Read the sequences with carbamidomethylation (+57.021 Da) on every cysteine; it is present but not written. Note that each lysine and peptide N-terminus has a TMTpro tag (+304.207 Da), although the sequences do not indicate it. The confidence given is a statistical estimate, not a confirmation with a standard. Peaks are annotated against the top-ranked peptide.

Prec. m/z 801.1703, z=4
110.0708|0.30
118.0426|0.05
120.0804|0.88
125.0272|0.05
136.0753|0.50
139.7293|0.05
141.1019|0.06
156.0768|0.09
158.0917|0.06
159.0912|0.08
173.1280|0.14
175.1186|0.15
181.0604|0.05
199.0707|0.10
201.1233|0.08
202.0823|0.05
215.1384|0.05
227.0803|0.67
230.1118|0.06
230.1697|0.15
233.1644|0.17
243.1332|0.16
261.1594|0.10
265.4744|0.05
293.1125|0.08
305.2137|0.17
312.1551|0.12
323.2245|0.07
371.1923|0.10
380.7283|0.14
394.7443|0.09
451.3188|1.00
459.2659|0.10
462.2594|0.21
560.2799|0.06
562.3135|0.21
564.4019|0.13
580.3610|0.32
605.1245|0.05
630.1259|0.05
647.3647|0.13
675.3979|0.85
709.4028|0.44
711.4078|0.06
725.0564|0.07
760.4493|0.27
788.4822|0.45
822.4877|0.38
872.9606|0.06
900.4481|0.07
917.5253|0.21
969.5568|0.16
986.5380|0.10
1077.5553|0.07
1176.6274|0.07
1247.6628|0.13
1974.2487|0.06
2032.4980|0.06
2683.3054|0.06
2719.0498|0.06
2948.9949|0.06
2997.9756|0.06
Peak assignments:
ion	m/z
y1 +K	451.3188
y2 +E	580.3610
y3 +E	709.4028
y4 +L	822.4877
y5 +F	969.5568
b2 +QE	562.3135
b3 +L	675.3979
b4 +I	788.4822
b5 +E	917.5253
b6 +C	1077.5553
b7 +V	1176.6274
b8 +A	1247.6628
internal NS	202.0823
internal EL-CO	215.1384
internal LF-CO	233.1644
internal EL	243.1332
internal LF	261.1594
internal EQL	371.1923
imm(F)	120.0804
whole tag	305.2137
Assignment: QELIECVANSDEQLGELFLEEK
Confidence: 99%
Precursor error: +3.5 ppm | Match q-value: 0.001 | Protein: Elongation factor G, mitochondrial (Gfm1, Q07803) | Residues: 252-273 | Organism: Rattus norvegicus | Neutral mass: 3200.652 Da | Residues whose order the peaks leave open: Q1-E2, N9-L17

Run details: The biological material was derived from Rattus norvegicus. Recorded for this sample: material: primary neurons. Cleavage enzyme: trypsin. Instrument = Orbitrap Exploris 480. Charge deconvolution was applied to those fragments whose charge was readable.